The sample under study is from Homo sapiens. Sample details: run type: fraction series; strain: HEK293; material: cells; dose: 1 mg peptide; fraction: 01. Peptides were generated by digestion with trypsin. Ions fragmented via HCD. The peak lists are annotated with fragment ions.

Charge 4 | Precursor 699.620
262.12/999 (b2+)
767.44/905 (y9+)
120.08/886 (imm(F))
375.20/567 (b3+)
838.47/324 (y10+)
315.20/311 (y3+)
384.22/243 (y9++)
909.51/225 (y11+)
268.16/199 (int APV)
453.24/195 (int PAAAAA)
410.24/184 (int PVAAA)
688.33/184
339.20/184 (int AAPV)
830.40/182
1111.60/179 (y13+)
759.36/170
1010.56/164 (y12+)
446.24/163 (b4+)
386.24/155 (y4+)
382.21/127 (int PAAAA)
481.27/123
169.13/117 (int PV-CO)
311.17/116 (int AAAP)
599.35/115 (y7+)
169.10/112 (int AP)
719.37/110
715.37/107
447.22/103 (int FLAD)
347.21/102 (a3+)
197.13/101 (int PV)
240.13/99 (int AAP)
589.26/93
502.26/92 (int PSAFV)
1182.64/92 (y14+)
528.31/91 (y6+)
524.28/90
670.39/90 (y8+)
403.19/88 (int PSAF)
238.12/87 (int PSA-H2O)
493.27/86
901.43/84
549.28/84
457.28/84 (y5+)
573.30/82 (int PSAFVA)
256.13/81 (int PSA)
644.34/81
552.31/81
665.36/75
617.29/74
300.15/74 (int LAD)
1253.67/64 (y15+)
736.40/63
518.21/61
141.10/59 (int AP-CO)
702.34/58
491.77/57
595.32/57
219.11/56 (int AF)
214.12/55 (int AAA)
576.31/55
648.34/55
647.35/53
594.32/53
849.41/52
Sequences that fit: {"[+43.0058]-AFLADPSAFVAAAPVAAATTAAPAAAAAPAK": 0.99}
Chemical formula: C127H199N33O38; Species: Homo sapiens; Neutral mass: 2794.451 Da